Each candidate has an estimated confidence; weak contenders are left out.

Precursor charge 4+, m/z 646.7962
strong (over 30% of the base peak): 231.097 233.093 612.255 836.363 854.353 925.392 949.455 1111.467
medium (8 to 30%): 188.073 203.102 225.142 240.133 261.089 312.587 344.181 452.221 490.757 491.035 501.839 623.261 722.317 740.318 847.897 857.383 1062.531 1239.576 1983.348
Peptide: MEWNKEAAANAQKWANQC(+57.02)NYR at M+1 [0.90]
PTMs: carbamidomethylation on C18
Formula: C110H163N35O34S2
Theoretical neutral mass: 2582.1543 Da
Intensity explained: 51%
Protein match: Cysteine-rich secretory protein 3 (CRISP3, P54108)
Location: 63-83
Protein's organism: Homo sapiens
Precursor neutral mass: 2583.156 Da (M+1 peak)
What each peak is:
- y3, 452.221
- y4, 612.255
- y5, 740.318
- y6, 854.353
- y7, 925.392
- y8, 1111.467
- y9, 1239.576
- y14^2, 847.897
- b2, 261.089
- a2, 233.093

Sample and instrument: Sample species: Homo sapiens. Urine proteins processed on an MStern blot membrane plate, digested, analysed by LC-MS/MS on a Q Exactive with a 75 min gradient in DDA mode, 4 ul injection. Recorded for this sample: material: urine; method: MStern blot, Q Exactive, 75 min gradient, DDA. Digestion of the proteins employed trypsin. The data were collected using HCD fragmentation.